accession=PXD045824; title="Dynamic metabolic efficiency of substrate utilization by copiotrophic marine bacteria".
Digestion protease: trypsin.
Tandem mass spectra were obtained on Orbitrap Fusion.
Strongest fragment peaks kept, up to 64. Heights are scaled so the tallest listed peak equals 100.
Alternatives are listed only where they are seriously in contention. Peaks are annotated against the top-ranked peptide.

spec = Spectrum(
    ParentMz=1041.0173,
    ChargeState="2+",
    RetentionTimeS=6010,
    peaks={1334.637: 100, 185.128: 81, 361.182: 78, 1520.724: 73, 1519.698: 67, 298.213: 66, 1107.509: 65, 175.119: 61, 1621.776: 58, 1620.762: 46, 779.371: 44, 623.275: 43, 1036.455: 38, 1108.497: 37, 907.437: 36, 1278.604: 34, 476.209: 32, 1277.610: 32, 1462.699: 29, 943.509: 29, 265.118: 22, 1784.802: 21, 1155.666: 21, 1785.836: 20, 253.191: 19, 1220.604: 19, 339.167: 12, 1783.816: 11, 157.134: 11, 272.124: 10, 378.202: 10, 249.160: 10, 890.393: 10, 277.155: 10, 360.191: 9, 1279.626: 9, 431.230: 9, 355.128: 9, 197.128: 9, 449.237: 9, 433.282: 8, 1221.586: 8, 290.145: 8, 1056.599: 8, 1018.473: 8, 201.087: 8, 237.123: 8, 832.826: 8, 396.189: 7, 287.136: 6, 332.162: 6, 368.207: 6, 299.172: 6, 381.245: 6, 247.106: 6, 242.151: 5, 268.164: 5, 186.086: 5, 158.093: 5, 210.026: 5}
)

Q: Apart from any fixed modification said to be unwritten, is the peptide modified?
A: The answer is no.

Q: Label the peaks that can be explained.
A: a2 = 157.134, y1-NH3 = 158.093, y1 = 175.119, b2 = 185.128, int GQ = 186.086, int AE = 201.087, int YT-CO = 237.123, int GLA = 242.151, int YT-H2O = 247.106, int IY-CO = 249.160, int YT = 265.118, int IY = 277.155, int TGQ = 287.136, y2 = 290.145, b3 = 298.213, int GGLA = 299.172, int IYT-H2O = 360.191, y3 = 361.182, int IYT = 378.202, int AIYT = 449.237, y4 = 476.209, y5 = 623.275, y7 = 779.371, y8-NH3 = 890.393, y8 = 907.437, y9-H2O = 1018.473, y9 = 1036.455, y10 = 1107.509, y11 = 1220.604, y12 = 1277.610, y12 13C = 1278.604, y13 = 1334.637, y14 = 1462.699, y15 = 1519.698, y16 = 1620.762, y16 13C = 1621.776, y17 = 1783.816

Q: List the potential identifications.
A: IAIYTGQGGLAEQGVFDADR
Certainty: 99%

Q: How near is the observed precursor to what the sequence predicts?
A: Error in ppm: -1.2 (calculated m/z 1041.0185).

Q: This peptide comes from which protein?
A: Oxidoreductase, zinc-binding dehydrogenase family (SPO2960, Q5LP88, Ruegeria pomeroyi), residues 83 to 102.

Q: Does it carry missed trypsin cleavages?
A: Missed sites: 0.